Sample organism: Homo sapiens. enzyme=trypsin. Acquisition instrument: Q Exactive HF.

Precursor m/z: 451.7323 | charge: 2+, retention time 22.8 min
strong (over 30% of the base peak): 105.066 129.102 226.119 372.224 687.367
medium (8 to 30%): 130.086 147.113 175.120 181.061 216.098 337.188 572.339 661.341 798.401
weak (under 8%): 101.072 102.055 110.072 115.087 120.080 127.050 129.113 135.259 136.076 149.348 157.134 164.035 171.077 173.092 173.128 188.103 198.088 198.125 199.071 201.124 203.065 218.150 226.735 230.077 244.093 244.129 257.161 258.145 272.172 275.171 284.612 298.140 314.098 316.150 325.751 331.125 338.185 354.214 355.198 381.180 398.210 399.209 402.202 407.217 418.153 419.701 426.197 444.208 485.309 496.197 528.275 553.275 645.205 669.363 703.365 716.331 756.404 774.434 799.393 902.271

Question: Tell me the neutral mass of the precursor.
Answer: Taking the proton mass 1.00728 off the m/z and then multiplying by 2 gives 901.450 Da.

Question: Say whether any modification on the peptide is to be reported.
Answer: The answer is no.

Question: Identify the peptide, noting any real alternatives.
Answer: SQDSLPQK
Match probability: 99%

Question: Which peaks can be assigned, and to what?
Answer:
y3	372.224
y1-H2O	129.102
int PQ	226.119
y6	687.367
b2	216.098
y1	147.113
y1-NH3	130.086
y5	572.339
y7-NH3	798.401
y3-H2O	354.214
b3	331.125
b2-NH3	199.071
y4	485.309
y2-NH3	258.145
y2	275.171
b3-NH3	314.098
y3-NH3	355.198
y7-H2O(2+)	399.209
int PQ-CO	198.125
int DSL-H2O	298.140
imm(Q)	101.072
y2-H2O	257.161
int QD	244.093
int SL-CO	173.128
b2-H2O	198.088
int QDSL	444.208
int SL	201.124
y6-H2O	669.363
a2	188.103
int DSL	316.150
b4	418.153
int DS	203.065

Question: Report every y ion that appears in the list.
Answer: y1, y2, y3, y4, y5 and y6.

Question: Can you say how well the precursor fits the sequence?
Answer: Theoretical m/z = 451.7325, thus error = -0.5 ppm.

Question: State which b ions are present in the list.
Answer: b2, b3 and b4.

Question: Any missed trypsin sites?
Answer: Zero missed sites.